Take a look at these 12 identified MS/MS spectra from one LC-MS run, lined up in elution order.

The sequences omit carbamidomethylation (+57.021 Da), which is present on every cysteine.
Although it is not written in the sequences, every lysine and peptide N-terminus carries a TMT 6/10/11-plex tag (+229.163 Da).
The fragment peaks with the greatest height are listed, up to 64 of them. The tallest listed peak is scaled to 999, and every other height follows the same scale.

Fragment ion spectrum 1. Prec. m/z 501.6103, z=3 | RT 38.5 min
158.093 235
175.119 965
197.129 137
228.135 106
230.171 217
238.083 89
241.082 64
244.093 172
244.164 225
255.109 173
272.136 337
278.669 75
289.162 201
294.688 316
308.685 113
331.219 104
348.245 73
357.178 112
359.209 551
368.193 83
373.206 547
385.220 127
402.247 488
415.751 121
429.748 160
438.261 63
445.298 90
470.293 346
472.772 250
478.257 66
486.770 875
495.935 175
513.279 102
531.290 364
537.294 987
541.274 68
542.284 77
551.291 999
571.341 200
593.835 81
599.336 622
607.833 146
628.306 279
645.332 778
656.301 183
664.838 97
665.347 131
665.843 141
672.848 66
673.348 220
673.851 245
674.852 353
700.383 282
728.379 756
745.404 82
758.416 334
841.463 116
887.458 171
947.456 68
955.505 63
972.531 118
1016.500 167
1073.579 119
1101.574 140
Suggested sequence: TREEINELNR (confidence 0.99)
Modifications: only the fixed ones; Chemical formula: C59[13C]4H108N19[15N]O22; Calculated monoisotopic mass: 1501.8052 Da; Backbone bonds with an ion: 9 of 9; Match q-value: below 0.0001
Fragment assignments: 158.093 y1-17, 175.119 y1, 228.135 int. IN, 230.171 tag ion, 244.093 int. NE, 244.164 b2^2, 272.136 y2-17, 289.162 y2, 308.685 b3^2, 331.219 b1, 357.178 int. EIN, 373.206 b4^2, 385.220 y3-17, 402.247 y3, 429.748 b5^2, 470.293 b2-17, 478.257 b6-17^2, 486.770 b6^2, 495.935 precursor-17^3, 513.279 y4-18, 531.290 y4, 542.284 b7-18^2, 551.291 b7^2, 599.336 b3-17, 607.833 b8^2, 628.306 y5-17, 645.332 y5, 728.379 b4-17, 745.404 b4, 758.416 y6, 841.463 b5-17, 887.458 y7, 955.505 b6-17, 972.531 b6, 1016.500 y8, 1073.579 a7, 1101.574 b7

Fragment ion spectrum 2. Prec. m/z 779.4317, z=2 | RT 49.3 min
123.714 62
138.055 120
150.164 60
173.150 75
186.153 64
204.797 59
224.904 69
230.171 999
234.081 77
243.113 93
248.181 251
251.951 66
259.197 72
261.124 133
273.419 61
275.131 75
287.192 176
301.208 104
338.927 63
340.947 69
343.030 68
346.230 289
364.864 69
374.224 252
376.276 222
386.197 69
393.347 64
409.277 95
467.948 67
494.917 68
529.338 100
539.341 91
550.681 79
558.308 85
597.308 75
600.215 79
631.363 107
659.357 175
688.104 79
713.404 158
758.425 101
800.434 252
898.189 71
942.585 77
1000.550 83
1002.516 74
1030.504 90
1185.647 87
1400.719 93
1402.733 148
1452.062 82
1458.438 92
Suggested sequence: GSPSTVSSSYK (confidence 0.99)
Modifications: only the fixed ones; Chemical formula: C62[13C]8H114N14[15N]2O23; Calculated monoisotopic mass: 1556.8452 Da; Backbone bonds with an ion: 8 of 10; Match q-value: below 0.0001; Protein match: Neurofilament medium polypeptide (Nefm, P08553); Protein's organism: Mus musculus
Fragment assignments: 230.171 tag ion, 259.197 a1, 287.192 b1, 346.230 a2, 374.224 b2, 376.276 y1, 539.341 y2, 558.308 b4, 631.363 a5, 659.357 b5, 713.404 y4, 758.425 b6, 800.434 y5, 1000.550 y7

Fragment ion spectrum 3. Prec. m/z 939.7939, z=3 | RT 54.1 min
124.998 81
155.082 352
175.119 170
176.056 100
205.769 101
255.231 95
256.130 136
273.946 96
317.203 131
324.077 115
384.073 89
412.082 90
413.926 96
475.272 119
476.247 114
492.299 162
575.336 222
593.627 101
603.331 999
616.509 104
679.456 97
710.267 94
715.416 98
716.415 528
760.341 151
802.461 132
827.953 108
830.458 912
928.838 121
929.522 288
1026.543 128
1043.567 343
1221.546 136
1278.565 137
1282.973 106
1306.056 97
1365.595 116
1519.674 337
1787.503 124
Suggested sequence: STGQLNVNPGTPGSGGGGGGSGNTTTAER (confidence 0.90)
Modifications: only the fixed ones; Chemical formula: C109[13C]4H186N37[15N]O46; Calculated monoisotopic mass: 2816.3488 Da; Backbone bonds with an ion: 13 of 28; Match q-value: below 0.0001; Protein match: Protein furry homolog (Fry, E9Q8I9); Protein's organism: Mus musculus
Fragment assignments: 155.082 int. PG, 175.119 y1, 256.130 int. PGT, 317.203 b1, 475.272 b3, 476.247 y4, 575.336 a4, 603.331 b4, 716.415 b5, 760.341 y18^2, 802.461 a6, 830.458 b6, 929.522 b7, 1026.543 b8-17, 1043.567 b8, 1221.546 y14, 1278.565 y15, 1365.595 y16, 1519.674 y18

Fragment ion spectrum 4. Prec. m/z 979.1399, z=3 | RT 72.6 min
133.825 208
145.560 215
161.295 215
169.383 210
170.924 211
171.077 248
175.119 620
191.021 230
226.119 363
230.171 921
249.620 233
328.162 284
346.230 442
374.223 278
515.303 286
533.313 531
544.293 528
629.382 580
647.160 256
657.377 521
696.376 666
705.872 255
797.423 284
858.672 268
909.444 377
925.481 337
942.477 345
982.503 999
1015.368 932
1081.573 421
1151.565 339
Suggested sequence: TTTYTQGVPQNQGDLEYQM[Oxidation]STTAR (confidence 0.90)
Modifications: oxidation on M19; Chemical formula: C120[13C]4H196N33[15N]O46S; Calculated monoisotopic mass: 2934.3868 Da; Backbone bonds with an ion: 7 of 23; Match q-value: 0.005; Protein match: Junction plakoglobin (Jup, Q02257); Protein's organism: Mus musculus
Fragment assignments: 175.119 y1, 230.171 tag ion, 515.303 b3-18, 533.313 b3, 696.376 b4, 797.423 b5, 909.444 y8-64, 925.481 b6, 982.503 b7, 1081.573 b8, 1151.565 y10-64

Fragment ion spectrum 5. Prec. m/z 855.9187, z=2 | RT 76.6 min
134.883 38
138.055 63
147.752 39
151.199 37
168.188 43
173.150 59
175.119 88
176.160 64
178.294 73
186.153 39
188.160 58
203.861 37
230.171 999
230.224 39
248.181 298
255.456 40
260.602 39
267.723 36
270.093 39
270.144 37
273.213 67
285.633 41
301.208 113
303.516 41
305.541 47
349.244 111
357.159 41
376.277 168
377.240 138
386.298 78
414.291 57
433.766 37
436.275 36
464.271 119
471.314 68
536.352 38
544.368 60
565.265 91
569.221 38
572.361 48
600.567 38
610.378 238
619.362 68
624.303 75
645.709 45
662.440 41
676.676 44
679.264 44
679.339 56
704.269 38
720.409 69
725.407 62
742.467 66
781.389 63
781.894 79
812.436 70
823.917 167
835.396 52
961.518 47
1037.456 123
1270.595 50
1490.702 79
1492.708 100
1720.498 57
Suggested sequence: FSCM[Oxidation]QSDFSK (confidence 0.99)
Modifications: oxidation on M4; Chemical formula: C68[13C]8H117N15[15N]2O23S2; Calculated monoisotopic mass: 1709.8159 Da; Backbone bonds with an ion: 7 of 9; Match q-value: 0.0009; Protein match: NAD-dependent protein deacetylase sirtuin-2 (Sirt2, Q8VDQ8); Protein's organism: Mus musculus
Fragment assignments: 230.171 tag ion, 349.244 a1, 376.277 y1, 377.240 b1, 436.275 a2, 464.271 b2, 610.378 y3, 624.303 b3, 725.407 y4, 812.436 y5, 823.917 precursor-64^2, 835.396 b5-64, 1037.456 b7-64, 1270.595 y9-64
Apparently also in the isolation window: ALGTLGM[Oxidation]TTNEK, 2+, precursor 855.48. Ions: 414.291 b2, 471.314 b3, 572.361 b4, 619.362 y3, 720.409 y4, 742.467 b6

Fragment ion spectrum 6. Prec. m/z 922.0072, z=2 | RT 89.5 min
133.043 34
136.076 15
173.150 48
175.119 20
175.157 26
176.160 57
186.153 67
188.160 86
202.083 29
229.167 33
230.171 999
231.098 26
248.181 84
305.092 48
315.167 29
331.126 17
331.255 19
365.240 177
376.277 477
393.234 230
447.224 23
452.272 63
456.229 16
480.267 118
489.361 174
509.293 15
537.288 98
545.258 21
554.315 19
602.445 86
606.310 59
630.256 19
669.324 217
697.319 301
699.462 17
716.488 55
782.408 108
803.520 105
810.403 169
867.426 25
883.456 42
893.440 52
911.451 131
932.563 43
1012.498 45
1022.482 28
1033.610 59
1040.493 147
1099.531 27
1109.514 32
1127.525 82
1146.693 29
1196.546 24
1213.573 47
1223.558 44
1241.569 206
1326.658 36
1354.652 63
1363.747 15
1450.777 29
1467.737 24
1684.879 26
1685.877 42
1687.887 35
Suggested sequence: YSGCLTESNLIK (confidence 0.99)
Modifications: only the fixed ones; Chemical formula: C75[13C]8H137N17[15N]2O25S; Calculated monoisotopic mass: 1841.9963 Da; Backbone bonds with an ion: 11 of 11; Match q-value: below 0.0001; Protein match: Protein-glutamine gamma-glutamyltransferase 2 (Tgm2, P21981); Protein's organism: Mus musculus
Fragment assignments: 133.043 Imm-C(cam), 136.076 Imm-Y, 202.083 int. SN, 230.171 tag ion, 231.098 int. TE, 305.092 int. SGC, 315.167 int. SNL, 331.126 int. ESN, 365.240 a1, 376.277 y1, 393.234 b1, 452.272 a2, 480.267 b2, 489.361 y2, 509.293 a3, 537.288 b3, 602.445 y3, 669.324 a4, 697.319 b4, 699.462 y4-17, 716.488 y4, 782.408 a5, 803.520 y5, 810.403 b5, 883.456 a6, 893.440 b6-18, 911.451 b6, 932.563 y6, 1012.498 a7, 1022.482 b7-18, 1033.610 y7, 1040.493 b7, 1099.531 a8, 1109.514 b8-18, 1127.525 b8, 1146.693 y8, 1213.573 a9, 1223.558 b9-18, 1241.569 b9, 1326.658 a10, 1354.652 b10, 1363.747 y10, 1450.777 y11, 1467.737 b11

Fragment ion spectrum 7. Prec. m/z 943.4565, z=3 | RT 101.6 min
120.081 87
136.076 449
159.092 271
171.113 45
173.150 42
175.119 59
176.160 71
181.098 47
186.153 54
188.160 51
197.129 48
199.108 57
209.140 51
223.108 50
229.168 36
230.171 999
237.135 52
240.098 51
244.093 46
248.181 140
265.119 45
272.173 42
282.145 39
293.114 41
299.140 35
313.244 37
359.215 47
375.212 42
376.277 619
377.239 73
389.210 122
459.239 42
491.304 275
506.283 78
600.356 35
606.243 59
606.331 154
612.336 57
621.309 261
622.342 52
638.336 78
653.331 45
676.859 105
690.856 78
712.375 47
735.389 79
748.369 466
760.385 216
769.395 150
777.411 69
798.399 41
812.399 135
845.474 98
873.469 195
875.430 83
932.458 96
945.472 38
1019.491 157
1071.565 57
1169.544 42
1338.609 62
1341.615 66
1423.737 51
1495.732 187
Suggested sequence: FEDRIPTYEDQWSYYDDK (confidence 0.99)
Modifications: only the fixed ones; Chemical formula: C124[13C]8H184N26[15N]2O41; Calculated monoisotopic mass: 2827.3383 Da; Backbone bonds with an ion: 13 of 17; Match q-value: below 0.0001; Protein match: Tight junction protein 1 (Tjp1, P39447); Protein's organism: Mus musculus
Fragment assignments: 120.081 Imm-F, 136.076 Imm-Y, 159.092 Imm-W, 171.113 int. PT-28, 181.098 int. PT-18, 199.108 int. PT, 230.171 tag ion, 244.093 int. DQ, 265.119 int. TY, 293.114 int. YE, 376.277 y1, 377.239 b1, 389.210 b4^2, 491.304 y2, 506.283 b2, 606.243 int. PTYED, 606.331 y3, 621.309 b3, 690.856 b9^2, 748.369 b10^2, 760.385 b4-17, 769.395 y4, 777.411 b4, 812.399 b11^2, 873.469 b5-17, 932.458 y5, 1019.491 y6, 1071.565 b7-17, 1495.732 b10

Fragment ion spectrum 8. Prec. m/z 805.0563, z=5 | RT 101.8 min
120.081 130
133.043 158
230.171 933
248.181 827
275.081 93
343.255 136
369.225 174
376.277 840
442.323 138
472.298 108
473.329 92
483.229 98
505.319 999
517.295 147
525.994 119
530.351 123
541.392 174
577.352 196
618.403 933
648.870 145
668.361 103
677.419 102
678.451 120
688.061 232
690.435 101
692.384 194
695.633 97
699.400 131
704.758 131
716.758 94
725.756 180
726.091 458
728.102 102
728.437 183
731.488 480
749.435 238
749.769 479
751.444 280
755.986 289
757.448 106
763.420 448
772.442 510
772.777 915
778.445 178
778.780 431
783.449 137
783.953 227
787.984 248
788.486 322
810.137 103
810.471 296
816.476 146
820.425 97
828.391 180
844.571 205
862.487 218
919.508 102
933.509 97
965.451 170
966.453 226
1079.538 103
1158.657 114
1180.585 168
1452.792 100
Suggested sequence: IVVHM[Oxidation]AHALKPGEFGLASICNGGGGASALLIEK (confidence 0.90)
Modifications: oxidation on M5; Chemical formula: C171[13C]12H301N44[15N]3O49S2; Calculated monoisotopic mass: 4020.2261 Da; Backbone bonds with an ion: 15 of 32; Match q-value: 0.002; Protein match: Acetyl-CoA acetyltransferase, mitochondrial (Acat1, Q8QZT1); Protein's organism: Mus musculus
Fragment assignments: 120.081 Imm-F, 133.043 Imm-C(cam), 230.171 tag ion, 343.255 b1, 376.277 y1, 442.323 b2, 505.319 y2, 517.295 b7^2, 541.392 b3, 618.403 y3, 678.451 b4, 688.061 b15^3, 699.400 y13-18^2, 725.756 b16^3, 726.091 b16^3 isotope, 731.488 y4, 749.435 b17^3, 749.769 b17^3 isotope, 778.445 b18^3, 778.780 b18^3 isotope, 787.984 b10^2, 788.486 b10^2 isotope, 844.571 y5, 1158.657 b18-17^2

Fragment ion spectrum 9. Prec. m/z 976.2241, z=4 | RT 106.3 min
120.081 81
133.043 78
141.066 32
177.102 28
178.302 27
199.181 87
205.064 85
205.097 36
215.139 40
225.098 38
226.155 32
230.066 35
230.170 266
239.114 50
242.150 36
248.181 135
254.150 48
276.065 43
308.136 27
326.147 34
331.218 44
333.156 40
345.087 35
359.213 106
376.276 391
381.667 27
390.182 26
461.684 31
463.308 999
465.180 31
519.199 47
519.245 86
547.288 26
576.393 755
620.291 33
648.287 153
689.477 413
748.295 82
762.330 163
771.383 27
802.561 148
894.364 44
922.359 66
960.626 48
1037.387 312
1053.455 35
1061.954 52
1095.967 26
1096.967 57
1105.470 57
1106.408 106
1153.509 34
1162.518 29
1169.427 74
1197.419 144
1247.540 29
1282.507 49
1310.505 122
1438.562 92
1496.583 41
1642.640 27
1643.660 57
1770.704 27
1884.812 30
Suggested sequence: ECENCDCLQGFQLTHSLGGGTGSGM[Oxidation]GTLLISK (confidence 0.99)
Modifications: oxidation on M25; Chemical formula: C156[13C]8H267N43[15N]2O56S4; Calculated monoisotopic mass: 3900.8520 Da; Backbone bonds with an ion: 17 of 31; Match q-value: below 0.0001; Protein match: Tubulin beta-3 chain (Tubb3, Q9ERD7); Protein's organism: Mus musculus
Fragment assignments: 120.081 Imm-F, 133.043 Imm-C(cam), 177.102 int. GF-28, 205.064 int. GM[Oxidation], 205.097 int. GF, 215.139 int. LT, 225.098 int. HS, 230.170 tag ion, 239.114 int. TH, 242.150 int. LQ, 276.065 int. CD, 308.136 int. THS-18, 326.147 int. THS, 331.218 a1, 333.156 int. QGF, 359.213 b1, 376.276 y1, 463.308 y2, 519.245 b2, 576.393 y3, 620.291 a3, 648.287 b3, 689.477 y4, 762.330 b4, 802.561 y5, 894.364 a5, 922.359 b5, 960.626 y7, 1037.387 b6, 1095.967 b16-18^2, 1169.427 a7, 1197.419 b7, 1282.507 a8, 1310.505 b8, 1438.562 b9, 1642.640 b11, 1770.704 b12

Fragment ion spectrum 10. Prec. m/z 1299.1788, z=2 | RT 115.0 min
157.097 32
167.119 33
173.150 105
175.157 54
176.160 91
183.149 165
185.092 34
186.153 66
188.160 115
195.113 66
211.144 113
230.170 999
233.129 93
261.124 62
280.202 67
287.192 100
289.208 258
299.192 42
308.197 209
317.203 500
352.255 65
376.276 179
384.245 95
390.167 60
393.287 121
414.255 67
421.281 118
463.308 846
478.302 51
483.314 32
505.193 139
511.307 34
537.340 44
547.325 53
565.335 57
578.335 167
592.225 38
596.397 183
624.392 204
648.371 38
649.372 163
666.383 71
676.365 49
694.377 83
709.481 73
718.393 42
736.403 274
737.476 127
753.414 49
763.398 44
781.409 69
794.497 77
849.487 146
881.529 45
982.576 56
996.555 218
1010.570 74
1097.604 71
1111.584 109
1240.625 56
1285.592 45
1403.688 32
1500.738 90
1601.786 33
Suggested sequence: SPPLLGSESPYEDFLSADSK (confidence 0.99)
Modifications: only the fixed ones; Chemical formula: C111[13C]8H183N23[15N]2O39; Calculated monoisotopic mass: 2596.3314 Da; Backbone bonds with an ion: 19 of 19; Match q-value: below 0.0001; Protein match: Microtubule-associated protein 1B (Map1b, P14873); Protein's organism: Mus musculus
Fragment assignments: 157.097 int. SP-28, 167.119 int. PP-28, 183.149 int. PL-28, 185.092 int. SP, 195.113 int. PP, 211.144 int. PL, 230.170 tag ion, 233.129 int. PY-28, 261.124 int. PY, 289.208 a1, 308.197 int. PPL, 317.203 b1, 376.276 y1, 390.167 int. PYE, 414.255 b2, 421.281 int. PPLL, 463.308 y2, 478.302 int. PPLLG, 483.314 a3, 505.193 int. PYED, 511.307 b3, 565.335 int. PPLLGS, 578.335 y3, 596.397 a4, 624.392 b4, 649.372 y4, 709.481 a5, 718.393 y5-18, 736.403 y5, 737.476 b5, 794.497 b6, 849.487 y6, 881.529 b7, 982.576 a8, 996.555 y7, 1010.570 b8, 1097.604 b9, 1111.584 y8, 1240.625 y9, 1403.688 y10, 1500.738 y11, 1601.786 b13

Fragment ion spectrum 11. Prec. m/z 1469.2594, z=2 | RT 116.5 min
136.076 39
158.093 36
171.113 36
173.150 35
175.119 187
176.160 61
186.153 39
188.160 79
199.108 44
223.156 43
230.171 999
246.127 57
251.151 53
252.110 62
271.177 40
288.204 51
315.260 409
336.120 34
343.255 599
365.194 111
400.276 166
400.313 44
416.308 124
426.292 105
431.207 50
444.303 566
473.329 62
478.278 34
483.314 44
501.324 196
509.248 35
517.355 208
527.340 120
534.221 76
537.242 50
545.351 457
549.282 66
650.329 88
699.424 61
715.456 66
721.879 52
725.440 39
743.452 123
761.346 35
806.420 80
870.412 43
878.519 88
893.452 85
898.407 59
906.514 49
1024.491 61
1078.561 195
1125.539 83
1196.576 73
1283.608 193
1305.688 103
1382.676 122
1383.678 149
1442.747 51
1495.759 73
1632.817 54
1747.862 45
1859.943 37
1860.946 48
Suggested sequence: LTTPTYGDLNHLVSATMSGVTTCLR (confidence 0.99)
Modifications: only the fixed ones; Chemical formula: C123[13C]4H210N33[15N]O41S2; Calculated monoisotopic mass: 2936.4939 Da; Backbone bonds with an ion: 19 of 24; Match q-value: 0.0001
Fragment assignments: 136.076 Imm-Y, 158.093 y1-17, 171.113 int. TP-28, 175.119 y1, 199.108 int. TP, 223.156 int. HL-28, 230.171 tag ion, 251.151 int. HL, 252.110 int. NH, 271.177 y2-17, 288.204 y2, 315.260 a1, 336.120 int. YGD, 343.255 b1, 365.194 int. LNH, 416.308 a2, 426.292 b2-18, 431.207 y3-17, 444.303 b2, 478.278 int. LNHL, 517.355 a3, 527.340 b3-18, 534.221 int. PTYGD, 545.351 b3, 549.282 y4, 650.329 y5, 715.456 a5, 725.440 b5-18, 743.452 b5, 806.420 y7, 878.519 a6, 893.452 y8, 906.514 b6, 1024.491 y9, 1078.561 b8, 1125.539 y10, 1196.576 y11, 1283.608 y12, 1305.688 b10, 1382.676 y13, 1383.678 y13 isotope, 1442.747 b11, 1495.759 y14, 1632.817 y15, 1859.943 y17, 1860.946 y17 isotope

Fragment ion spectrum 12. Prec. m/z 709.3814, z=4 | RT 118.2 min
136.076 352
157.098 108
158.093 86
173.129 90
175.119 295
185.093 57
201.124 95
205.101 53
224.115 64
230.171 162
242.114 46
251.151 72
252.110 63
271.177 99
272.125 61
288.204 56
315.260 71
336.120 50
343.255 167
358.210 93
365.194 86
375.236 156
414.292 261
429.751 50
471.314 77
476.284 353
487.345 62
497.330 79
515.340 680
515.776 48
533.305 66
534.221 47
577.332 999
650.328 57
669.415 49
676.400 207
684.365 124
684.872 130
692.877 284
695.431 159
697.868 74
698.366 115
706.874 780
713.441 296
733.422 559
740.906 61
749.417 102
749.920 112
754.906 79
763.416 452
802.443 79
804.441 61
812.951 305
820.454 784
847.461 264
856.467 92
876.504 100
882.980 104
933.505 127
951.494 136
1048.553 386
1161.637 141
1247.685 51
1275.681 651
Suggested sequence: LATPTYGDLNHLVSATMSGVTTSLR (confidence 0.99)
Modifications: only the fixed ones; Chemical formula: C120[13C]4H205N32[15N]O40S; Calculated monoisotopic mass: 2833.4847 Da; Backbone bonds with an ion: 21 of 24; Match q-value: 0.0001; Protein match: Tubulin beta-3 chain (Tubb3, Q9ERD7); Protein's organism: Mus musculus
Fragment assignments: 136.076 Imm-Y, 157.098 int. GV, 158.093 y1-17, 173.129 int. VT-28, 175.119 y1, 201.124 int. VT, 224.115 int. NH-28, 230.171 tag ion, 251.151 int. HL, 252.110 int. NH, 271.177 y2-17, 288.204 y2, 315.260 a1, 336.120 int. YGD, 343.255 b1, 358.210 y3-17, 365.194 int. LNH, 375.236 y3, 414.292 b2, 476.284 y4, 487.345 a3, 497.330 b3-18, 515.340 b3, 534.221 int. PTYGD, 577.332 y5, 676.400 y6, 695.431 b5-18, 697.868 b11-18^2, 698.366 b11-17^2, 706.874 b11^2, 713.441 b5, 733.422 y7, 754.906 b12-17^2, 763.416 b12^2, 802.443 y8-18, 804.441 b13-17^2, 812.951 b13^2, 820.454 y8, 847.461 b14-18^2, 856.467 b14^2, 876.504 b6, 882.980 b15-18^2, 933.505 b16-18^2, 951.494 y9, 1048.553 b8, 1161.637 b9, 1247.685 a10, 1275.681 b10

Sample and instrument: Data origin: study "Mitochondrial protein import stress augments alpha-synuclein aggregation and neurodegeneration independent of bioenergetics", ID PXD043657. The sample was prepared from Mus musculus. Conditions of this sample: material: spinal cord, Triton X-100 insoluble fraction; extract: 0.5% Triton X-100 insoluble fraction. Digested with trypsin. Instrument | Orbitrap Fusion Lumos.